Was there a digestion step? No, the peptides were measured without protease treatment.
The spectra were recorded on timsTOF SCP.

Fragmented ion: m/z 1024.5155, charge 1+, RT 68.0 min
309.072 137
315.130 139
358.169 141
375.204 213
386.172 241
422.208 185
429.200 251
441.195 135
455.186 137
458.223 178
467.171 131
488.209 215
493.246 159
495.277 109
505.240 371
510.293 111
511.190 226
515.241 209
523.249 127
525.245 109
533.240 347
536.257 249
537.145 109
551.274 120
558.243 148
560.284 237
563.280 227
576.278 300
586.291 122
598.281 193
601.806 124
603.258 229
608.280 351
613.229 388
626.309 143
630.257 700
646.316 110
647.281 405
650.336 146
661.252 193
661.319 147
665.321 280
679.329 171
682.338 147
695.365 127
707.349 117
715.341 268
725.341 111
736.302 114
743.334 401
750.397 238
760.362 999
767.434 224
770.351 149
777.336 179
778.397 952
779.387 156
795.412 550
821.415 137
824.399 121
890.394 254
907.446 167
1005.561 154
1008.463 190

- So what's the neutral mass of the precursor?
  1023.508 Da. Working: subtract the proton mass 1.00728 from the m/z, then multiply by 1.

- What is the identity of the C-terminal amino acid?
  Valine, written V.

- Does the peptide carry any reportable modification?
  Nope.

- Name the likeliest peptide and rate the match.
  AENAFNLFV
Estimated confidence: 99%

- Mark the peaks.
  b3	315.13
a4	358.17
internal FNL	375.20
b4	386.17
a5	505.24
b5-18	515.24
b5	533.24
b6-17	630.26
b6	647.28
b7-17	743.33
b7	760.36
b8-17	890.39
b8	907.45

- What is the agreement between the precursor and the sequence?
  Calculated m/z 1024.5098 implies an error of +5.5 ppm.

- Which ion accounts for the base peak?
  The signal at m/z 760.362 is annotated b7: the first 7 residues (AENAFNL), charge 1+.

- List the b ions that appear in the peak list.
  b3, b4, b5, b6, b7 and b8.

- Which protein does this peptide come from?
  DNA damage-binding protein 1 (DDB1, Q16531), residues 968 to 976.